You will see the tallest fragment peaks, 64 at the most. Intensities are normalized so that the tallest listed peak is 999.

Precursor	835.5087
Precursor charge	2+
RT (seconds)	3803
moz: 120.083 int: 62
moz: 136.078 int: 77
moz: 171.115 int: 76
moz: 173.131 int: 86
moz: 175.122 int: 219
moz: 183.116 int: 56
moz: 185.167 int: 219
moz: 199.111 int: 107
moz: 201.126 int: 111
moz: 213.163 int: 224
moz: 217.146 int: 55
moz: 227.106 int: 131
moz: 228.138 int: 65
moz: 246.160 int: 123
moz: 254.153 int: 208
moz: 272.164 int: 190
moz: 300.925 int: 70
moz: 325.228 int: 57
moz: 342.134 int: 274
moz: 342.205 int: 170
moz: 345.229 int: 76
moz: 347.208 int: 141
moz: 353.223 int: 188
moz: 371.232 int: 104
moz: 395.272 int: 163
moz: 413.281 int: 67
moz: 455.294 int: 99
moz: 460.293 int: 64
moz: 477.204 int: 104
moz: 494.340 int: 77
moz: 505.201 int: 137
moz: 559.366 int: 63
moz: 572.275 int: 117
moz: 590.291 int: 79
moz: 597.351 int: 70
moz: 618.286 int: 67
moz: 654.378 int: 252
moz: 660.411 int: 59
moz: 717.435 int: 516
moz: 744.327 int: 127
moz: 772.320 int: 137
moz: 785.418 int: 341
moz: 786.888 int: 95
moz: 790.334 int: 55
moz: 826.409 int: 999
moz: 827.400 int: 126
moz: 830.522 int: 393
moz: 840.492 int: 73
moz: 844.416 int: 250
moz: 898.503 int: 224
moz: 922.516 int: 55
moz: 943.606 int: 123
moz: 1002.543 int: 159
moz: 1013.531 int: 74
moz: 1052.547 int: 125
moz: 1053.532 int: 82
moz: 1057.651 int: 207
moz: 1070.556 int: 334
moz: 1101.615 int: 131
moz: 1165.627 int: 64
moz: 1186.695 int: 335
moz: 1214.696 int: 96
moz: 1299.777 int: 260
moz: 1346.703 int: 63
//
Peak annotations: b2 at 171.115 | y1 at 175.122 | y2 at 246.160 | b3-H2O at 254.153 | b3 at 272.164 | internal VIE at 342.205 | y3 at 345.229 | b4-H2O at 353.223 | b4 at 371.232 | y5 at 559.366 | y6 at 660.411 | y7 at 717.435 | y8 at 830.522 | b8 at 840.492 | y9 at 943.606 | y10 at 1057.651 | y11 at 1186.695 | y12 at 1299.777
Sequences that fit: {"VATVIENLLGTTIVAR": "99%"}
Elemental formula: C74H132N20O23
Share of listed intensity explained: 34%
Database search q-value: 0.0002
Protein match: Chromosome partition protein Smc (smc, A0AAW9JV18)
Location: 613-628
Order not shown by the fragments: V1-A2, T12-I13

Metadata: Protease for the digest: trypsin. The fragmentation method was HCD, and the measurements were made on Q Exactive HF-X.